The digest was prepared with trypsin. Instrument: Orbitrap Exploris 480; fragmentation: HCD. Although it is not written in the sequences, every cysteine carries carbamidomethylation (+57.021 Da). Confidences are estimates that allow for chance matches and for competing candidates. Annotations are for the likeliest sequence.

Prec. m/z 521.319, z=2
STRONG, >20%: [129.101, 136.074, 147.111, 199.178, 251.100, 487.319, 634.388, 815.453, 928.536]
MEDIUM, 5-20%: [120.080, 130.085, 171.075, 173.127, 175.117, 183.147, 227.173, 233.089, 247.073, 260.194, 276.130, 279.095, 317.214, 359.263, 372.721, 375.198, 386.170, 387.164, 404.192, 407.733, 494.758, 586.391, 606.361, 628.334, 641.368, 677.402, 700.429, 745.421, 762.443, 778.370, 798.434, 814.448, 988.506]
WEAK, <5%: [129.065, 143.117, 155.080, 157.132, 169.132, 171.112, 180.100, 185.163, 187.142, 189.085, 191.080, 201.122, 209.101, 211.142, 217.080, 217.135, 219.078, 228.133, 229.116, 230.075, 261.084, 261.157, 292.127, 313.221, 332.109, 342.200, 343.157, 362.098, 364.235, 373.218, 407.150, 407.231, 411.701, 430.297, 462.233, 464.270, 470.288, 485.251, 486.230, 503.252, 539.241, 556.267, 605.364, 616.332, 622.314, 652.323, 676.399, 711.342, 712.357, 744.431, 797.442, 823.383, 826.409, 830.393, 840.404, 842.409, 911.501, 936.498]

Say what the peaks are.
y1 at 147.111 | y2 at 260.194 | y3 at 317.214 | y4 at 430.297 | y5 at 487.319 | y6 at 586.391 | y7 at 700.429 | y8 at 815.453 | y9 at 928.536 | b2 at 227.173 | b3 at 342.200 | y1-H2O at 129.101 | y1-NH3 at 130.085 | y5-NH3 at 470.288 | y8-H2O at 797.442 | y8-NH3 at 798.434 | y9-NH3 at 911.501 | a2 at 199.178 | GLG internal at 228.133 | IDN internal at 343.157

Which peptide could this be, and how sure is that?
IIDNVGLGLK, probability 0.99

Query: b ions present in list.
b2 and b3.

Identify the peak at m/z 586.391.
m/z 586.391 is y6: the last 6 residues (VGLGLK), charge 1+.

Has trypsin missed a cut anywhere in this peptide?
Zero missed sites.

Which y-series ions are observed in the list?
y1, y2, y3, y4, y5, y6, y7, y8 and y9.